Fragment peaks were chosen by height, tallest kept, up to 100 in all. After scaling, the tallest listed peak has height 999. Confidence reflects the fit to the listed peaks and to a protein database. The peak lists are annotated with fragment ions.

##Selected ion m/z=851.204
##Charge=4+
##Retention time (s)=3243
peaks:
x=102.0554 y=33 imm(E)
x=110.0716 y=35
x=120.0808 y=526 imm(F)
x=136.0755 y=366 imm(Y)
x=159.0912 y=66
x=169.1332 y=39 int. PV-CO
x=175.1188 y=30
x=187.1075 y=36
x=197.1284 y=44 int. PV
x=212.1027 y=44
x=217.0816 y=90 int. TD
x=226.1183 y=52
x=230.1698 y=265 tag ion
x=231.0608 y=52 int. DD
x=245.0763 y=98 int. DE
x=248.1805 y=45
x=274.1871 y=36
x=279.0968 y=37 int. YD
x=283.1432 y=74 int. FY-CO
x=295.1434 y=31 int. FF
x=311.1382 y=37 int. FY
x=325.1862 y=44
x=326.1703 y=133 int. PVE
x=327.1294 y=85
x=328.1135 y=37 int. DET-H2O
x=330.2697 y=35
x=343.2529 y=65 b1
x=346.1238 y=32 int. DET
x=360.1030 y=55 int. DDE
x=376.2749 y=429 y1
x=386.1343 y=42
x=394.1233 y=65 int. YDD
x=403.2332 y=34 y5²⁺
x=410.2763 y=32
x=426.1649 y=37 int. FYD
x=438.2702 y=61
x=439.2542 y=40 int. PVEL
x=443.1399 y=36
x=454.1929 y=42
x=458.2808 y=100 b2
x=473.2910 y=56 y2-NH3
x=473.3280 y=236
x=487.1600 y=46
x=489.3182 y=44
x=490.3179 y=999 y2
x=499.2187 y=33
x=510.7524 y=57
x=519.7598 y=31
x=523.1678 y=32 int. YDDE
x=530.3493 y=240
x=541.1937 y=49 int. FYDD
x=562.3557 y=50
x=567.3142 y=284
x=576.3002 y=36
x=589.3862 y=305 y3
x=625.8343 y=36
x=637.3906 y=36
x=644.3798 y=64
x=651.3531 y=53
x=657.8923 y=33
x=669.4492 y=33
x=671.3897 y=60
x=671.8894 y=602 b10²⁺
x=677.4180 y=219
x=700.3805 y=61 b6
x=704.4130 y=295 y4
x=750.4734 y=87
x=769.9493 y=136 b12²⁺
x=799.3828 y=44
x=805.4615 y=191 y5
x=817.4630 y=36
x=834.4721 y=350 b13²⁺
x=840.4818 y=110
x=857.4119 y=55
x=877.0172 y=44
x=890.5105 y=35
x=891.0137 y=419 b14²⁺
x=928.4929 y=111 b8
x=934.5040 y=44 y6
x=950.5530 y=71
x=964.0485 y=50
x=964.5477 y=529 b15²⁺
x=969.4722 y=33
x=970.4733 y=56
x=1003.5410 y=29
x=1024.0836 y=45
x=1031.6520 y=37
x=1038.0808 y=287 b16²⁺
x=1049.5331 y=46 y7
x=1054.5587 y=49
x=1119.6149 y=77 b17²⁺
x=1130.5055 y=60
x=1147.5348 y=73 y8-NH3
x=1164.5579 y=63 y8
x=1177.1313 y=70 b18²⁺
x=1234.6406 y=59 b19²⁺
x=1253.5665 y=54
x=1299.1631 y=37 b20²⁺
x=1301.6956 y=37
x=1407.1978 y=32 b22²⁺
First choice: (tmt)-LN(deam)AGGGLDGK(tmt)PVELFFYDDETDVNK(tmt), 0.98
Modifications: a TMT 6/10/11-plex tag on the N-terminus, deamidation on N2, a TMT 6/10/11-plex tag on K10 and a TMT 6/10/11-plex tag on K25; Molecular formula: C145[13C]12H240N31[15N]3O49; Calculated monoisotopic mass: 3400.7647 Da; Intensity explained: 70%; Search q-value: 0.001; Residues whose order the peaks leave open: A3-G6, L7-D8, G9-K10, P11-V12

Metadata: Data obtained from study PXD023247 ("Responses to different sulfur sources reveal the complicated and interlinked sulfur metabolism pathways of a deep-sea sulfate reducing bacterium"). Organism of origin: Oceanidesulfovibrio marinus. Conditions of this sample: run type: fraction series; strain: CS1; material: cells. Protein digestion was performed with trypsin. Instrument used: Q Exactive Plus. Fragmentation used: HCD.